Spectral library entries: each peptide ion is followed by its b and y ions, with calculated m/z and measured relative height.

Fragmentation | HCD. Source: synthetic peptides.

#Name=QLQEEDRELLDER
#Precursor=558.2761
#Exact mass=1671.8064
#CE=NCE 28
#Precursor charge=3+
      Mass      Abund        Ion
================================
   175.119          8         y1
   242.150         10         b2
   266.640          3       y4++
   304.162         82         y2
   419.188         11         y3
   465.754         12       y7++
   523.267         31       y8++
   532.273         19         y4
   587.789         46       y9++
   645.357          6         y5
   652.310         95      y10++
   716.339        100      y11++
   772.881         19      y12++
   774.399          3         y6

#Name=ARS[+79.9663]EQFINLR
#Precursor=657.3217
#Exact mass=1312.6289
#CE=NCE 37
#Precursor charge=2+
      Mass      Abund        Ion
================================
   175.119        100         y1
   228.146         38         b2
   288.203         28         y2
   395.144         12         b3
   402.246         44         y3
   515.330         39         y4
   524.186          5         b4
   652.245         21         b5
   662.398         62         y5
   790.457         72         y6
   799.313         28         b6
   912.398         13         b7
   919.500         67         y7
  1026.440         14         b8
  1086.498          5         y8

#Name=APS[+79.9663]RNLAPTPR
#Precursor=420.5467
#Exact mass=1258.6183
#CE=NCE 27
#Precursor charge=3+
      Mass      Abund        Ion
================================
   169.097          1         b2
   175.119          3         y1
   235.640         16       y4++
   272.172          7         y2
   303.623          4       b5++
   360.165         20       b6++
   373.219          4         y3
   395.684          3       b7++
   470.272        100         y4
   541.309          9         y5
   606.240          4         b5
   719.324          5         b6
   790.361          1         b7

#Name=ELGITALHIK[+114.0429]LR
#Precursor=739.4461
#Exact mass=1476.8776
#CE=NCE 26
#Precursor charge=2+
      Mass      Abund        Ion
================================
   175.119         10         y1
   243.134         10         b2
   288.203         12         y2
   300.155         36         b3
   413.239         12         b4
   514.287         19         b5
   530.341         32         y3
   533.330         34       y8++
   585.324         18         b6
   589.872         17       y9++
   618.383         90      y10++
   643.425         38         y4
   674.925         24      y11++
   698.408         12         b7
   780.484         91         y5
   835.467         25         b8
   893.568         47         y6
   948.551         16         b9
   964.605         57         y7
  1065.653        100         y8
  1235.758         19        y10

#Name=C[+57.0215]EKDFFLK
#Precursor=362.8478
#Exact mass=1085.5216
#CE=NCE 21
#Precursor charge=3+
      Mass      Abund        Ion
================================
   130.602          2       y2++
   147.113         58         y1
   204.136         22       y3++
   260.197         87         y2
   267.105         21       b4++
   277.670          9       y4++
   290.081         10         b2
   340.639         11       b5++
   399.231         20       y6++
   407.265        100         y3
   414.173          5       b6++
   418.175          3         b3
   463.753         15       y7++
   470.715          3       b7++
   533.202         25         b4
   554.334         20         y4
   669.361         11         y5
   680.271         26         b5
   827.339         14         b6